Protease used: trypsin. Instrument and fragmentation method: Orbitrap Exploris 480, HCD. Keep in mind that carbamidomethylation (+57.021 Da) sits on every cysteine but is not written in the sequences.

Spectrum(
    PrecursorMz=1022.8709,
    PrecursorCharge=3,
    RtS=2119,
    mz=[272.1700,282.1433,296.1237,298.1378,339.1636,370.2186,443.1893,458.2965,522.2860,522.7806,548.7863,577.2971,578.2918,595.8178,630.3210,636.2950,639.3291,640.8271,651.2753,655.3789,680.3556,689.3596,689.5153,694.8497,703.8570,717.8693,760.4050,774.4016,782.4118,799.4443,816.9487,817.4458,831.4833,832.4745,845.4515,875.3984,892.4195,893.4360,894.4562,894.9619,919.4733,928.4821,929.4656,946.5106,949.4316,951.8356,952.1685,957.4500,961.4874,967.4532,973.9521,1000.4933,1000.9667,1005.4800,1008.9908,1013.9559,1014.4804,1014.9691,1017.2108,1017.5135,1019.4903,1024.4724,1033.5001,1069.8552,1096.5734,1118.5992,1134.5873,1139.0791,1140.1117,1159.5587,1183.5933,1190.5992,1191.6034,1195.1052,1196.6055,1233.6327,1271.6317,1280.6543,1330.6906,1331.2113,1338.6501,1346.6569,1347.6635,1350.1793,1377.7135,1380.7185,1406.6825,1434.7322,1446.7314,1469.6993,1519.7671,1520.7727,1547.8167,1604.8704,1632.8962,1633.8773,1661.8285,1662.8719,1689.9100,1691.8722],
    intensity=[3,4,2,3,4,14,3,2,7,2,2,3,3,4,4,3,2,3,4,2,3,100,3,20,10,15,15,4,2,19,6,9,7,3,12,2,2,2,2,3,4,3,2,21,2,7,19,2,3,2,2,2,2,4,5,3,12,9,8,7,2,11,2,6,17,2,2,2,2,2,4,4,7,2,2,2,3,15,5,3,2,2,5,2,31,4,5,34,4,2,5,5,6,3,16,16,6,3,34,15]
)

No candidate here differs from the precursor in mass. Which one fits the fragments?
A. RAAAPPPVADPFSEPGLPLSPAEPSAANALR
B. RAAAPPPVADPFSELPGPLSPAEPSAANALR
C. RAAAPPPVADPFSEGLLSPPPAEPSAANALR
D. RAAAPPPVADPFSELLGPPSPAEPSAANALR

Candidate D. Matching b and y ions: 15 for A, 19 for B, 18 for C and 28 for D.

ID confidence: very high, 99%
Fragment matches:
PPS internal: 282.1433
PAE internal: 298.1378
GPPS internal: 339.1636
b(4): 370.2186
b(11)^2: 522.2860
y(11)^2: 548.7863
PPPVAD internal: 577.2971
b(12)^2: 595.8178
b(13)-H2O^2: 630.3210
b(13)^2: 639.3291
y(13)^2: 640.8271
y(14)-H2O^2: 680.3556
y(14)^2: 689.3596
b(14)-H2O^2: 694.8497
b(14)^2: 703.8570
y(15)^2: 717.8693
b(15)^2: 760.4050
y(16)^2: 774.4016
y(8)-NH3: 782.4118
y(8): 799.4443
b(16)^2: 816.9487
b(16)^2+i: 817.4458
b(9): 831.4833
b(17)^2: 845.4515
y(9): 928.4821
b(10): 946.5106
parent-NH3^3: 1017.2108
y(11): 1096.5734
b(23)^2: 1134.5873
y(12): 1183.5933
y(24)-NH3^2: 1195.1052
y(13): 1280.6543
y(14): 1377.7135
y(15): 1434.7322
b(30)^2: 1446.7314
b(15): 1519.7671
b(15)+i: 1520.7727
y(16): 1547.8167
a(16): 1604.8704
b(16): 1632.8962
b(17): 1689.9100